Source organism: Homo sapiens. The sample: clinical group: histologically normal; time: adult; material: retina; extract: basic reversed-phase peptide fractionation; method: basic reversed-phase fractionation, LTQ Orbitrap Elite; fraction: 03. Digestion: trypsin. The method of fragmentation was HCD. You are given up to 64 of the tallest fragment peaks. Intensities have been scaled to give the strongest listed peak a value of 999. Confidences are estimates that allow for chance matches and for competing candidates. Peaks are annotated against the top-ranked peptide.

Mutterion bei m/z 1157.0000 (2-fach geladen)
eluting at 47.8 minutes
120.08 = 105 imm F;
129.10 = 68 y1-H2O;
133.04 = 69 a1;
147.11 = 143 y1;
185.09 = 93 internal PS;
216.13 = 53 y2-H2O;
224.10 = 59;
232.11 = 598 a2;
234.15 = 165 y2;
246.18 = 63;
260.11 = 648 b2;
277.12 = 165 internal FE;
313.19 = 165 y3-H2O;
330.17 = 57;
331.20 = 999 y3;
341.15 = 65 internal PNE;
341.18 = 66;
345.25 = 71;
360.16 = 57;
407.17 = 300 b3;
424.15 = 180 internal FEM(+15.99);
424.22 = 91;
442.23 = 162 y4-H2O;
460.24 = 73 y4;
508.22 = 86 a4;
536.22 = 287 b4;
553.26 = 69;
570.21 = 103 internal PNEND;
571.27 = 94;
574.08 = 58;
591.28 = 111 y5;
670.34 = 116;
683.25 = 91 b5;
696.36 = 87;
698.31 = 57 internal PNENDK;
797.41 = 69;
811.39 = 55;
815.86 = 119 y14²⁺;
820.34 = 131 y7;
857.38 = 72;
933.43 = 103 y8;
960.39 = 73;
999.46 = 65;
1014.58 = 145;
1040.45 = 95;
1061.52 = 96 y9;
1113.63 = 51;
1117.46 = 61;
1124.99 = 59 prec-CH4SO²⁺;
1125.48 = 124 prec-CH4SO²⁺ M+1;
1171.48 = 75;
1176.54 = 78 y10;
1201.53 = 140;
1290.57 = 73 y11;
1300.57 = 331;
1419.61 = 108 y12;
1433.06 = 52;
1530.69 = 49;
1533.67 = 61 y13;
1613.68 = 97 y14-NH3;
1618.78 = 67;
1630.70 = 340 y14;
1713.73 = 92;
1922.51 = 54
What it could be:
* C(+57.02)VFEM(+15.99)PNENDKLNDMEPSK, 99%
Modifications: carbamidomethylation on C1 and oxidation on M5 | Formula: C95H149N25O36S3 | Theoretical neutral mass: 2311.9759 Da | Intensity explained: 72% | Cleavages seen: 16 of 18 | Protein match: Vesicle-associated membrane protein-associated protein A (VAPA, Q9P0L0)